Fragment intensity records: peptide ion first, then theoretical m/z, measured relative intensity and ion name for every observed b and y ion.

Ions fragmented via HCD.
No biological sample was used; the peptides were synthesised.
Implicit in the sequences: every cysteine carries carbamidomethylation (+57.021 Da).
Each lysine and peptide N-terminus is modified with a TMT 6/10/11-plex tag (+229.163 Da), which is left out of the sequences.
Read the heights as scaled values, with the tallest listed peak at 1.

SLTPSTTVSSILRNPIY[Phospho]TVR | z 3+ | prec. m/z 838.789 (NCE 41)
175.119  1.000 y1
274.187  0.130 y2
317.202  0.700 b1
375.235  0.110 y3
430.286  0.550 b2
531.334  0.890 b3
549.776  0.050 y8^2
618.265  0.110 y4
715.419  0.150 b5
786.962  0.140 b13^2
816.466  0.150 b6
828.402  0.480 y6
843.983  0.100 b14^2
917.514  0.170 b7
942.444  0.190 y7
949.051  0.060 b16^2
992.517  0.090 y17^2

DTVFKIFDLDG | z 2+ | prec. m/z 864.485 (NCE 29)
345.197  0.090 b1
446.245  0.040 b2
525.323  0.110 b5^2
545.313  0.050 b3
581.865  0.160 b6^2
655.400  0.150 b7^2
692.382  0.030 b4
712.913  1.000 b8^2
769.455  0.220 b9^2
826.969  0.710 b10^2
1036.588  0.030 y7
1049.640  0.020 b5
1183.656  0.030 y8
1282.724  0.010 y9
1383.772  0.040 y10

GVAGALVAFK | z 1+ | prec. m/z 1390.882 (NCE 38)
287.192  0.170 b1
376.276  0.370 y1
386.260  0.280 b2
457.297  0.210 b3
514.319  0.410 b4
523.344  0.290 y2
585.356  0.980 b5
594.381  0.380 y3
693.450  0.200 y4
698.440  1.000 b6
797.508  0.520 b7
806.534  0.120 y5
868.545  0.380 b8
877.571  0.060 y6
934.592  0.060 y7
1005.629  0.100 y8
1015.614  0.080 b9

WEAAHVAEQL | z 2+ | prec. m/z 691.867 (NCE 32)
132.102  0.040 y1
260.160  0.090 y2
389.203  0.020 y3
412.716  1.000 b5^2
416.250  0.020 b1
460.240  0.020 y4
462.250  0.460 b6^2
497.769  0.440 b7^2
545.292  0.040 b2
559.309  0.020 y5
562.290  0.550 b8^2
616.329  0.060 b3
626.320  0.360 b9^2
687.366  0.410 b4
696.367  0.020 y6
824.425  0.260 b5
923.494  0.150 b6
994.531  0.070 b7
1123.573  0.050 b8

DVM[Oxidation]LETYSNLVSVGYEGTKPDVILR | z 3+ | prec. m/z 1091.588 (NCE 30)
175.119  0.300 y1
345.197  0.300 b1
401.287  0.100 y3
444.266  0.200 b2
500.355  1.000 y4
591.301  0.200 b3
614.385  0.600 y9^2
615.382  0.100 y5
704.385  0.200 b4
712.435  0.500 y6
760.438  0.100 y11^2
788.948  0.400 y12^2
833.428  0.300 b5
838.483  0.200 y13^2
881.999  0.400 y14^2
931.533  0.200 y15^2
934.475  0.200 b6
1088.612  0.100 y18^2
1097.539  0.200 b7
1220.668  0.200 y20^2
1227.762  0.300 y9
1281.164  0.200 b19^2
1285.189  0.100 y21^2
1298.614  0.200 b9
1341.731  0.100 y22^2
1387.204  0.200 b21^2
1411.698  0.100 b10
1510.766  0.100 b11
1519.868  0.100 y11
1576.890  0.400 y12
1762.990  0.200 y14

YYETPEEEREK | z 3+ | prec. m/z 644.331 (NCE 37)
331.213  0.380 y3^2
376.276  0.350 y1
393.234  0.450 b1
395.735  1.000 y4^2
460.256  0.490 y5^2
505.318  0.410 y2
524.777  0.010 y6^2
556.297  0.320 b2
573.304  0.310 y7^2
623.827  0.460 y8^2
661.419  0.050 y3
685.339  0.710 b3
688.349  0.160 y9^2
713.838  0.100 b9^2
769.880  0.590 y10^2
778.359  0.050 b10^2
786.387  0.680 b4
790.462  0.050 y4
919.505  0.030 y5
1012.482  0.220 b6
1048.547  0.020 y6
1141.525  0.180 b7
1145.600  0.230 y7
1246.648  0.070 y8
1270.568  0.050 b8
1375.690  0.050 y9
1538.754  0.030 y10

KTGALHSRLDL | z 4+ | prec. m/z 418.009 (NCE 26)
132.102  0.030 y1
356.231  0.120 b6^3
370.706  0.250 y6^2
373.252  0.080 b3^2
385.241  0.750 b7^3
408.771  0.740 b4^2
427.248  0.010 y7^2
437.275  0.050 b8^3
465.313  1.000 b5^2
474.970  0.010 b9^3
491.277  0.010 y9^2
513.312  0.150 b10^3
516.314  0.030 y4
603.346  0.430 y5
740.405  0.100 y6

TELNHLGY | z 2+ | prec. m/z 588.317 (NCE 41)
182.081  0.020 y1
239.103  0.030 y2
331.218  0.040 b1
412.727  0.060 b5^2
460.260  0.260 b2
573.345  0.310 b3
687.387  1.000 b4
824.446  0.040 b5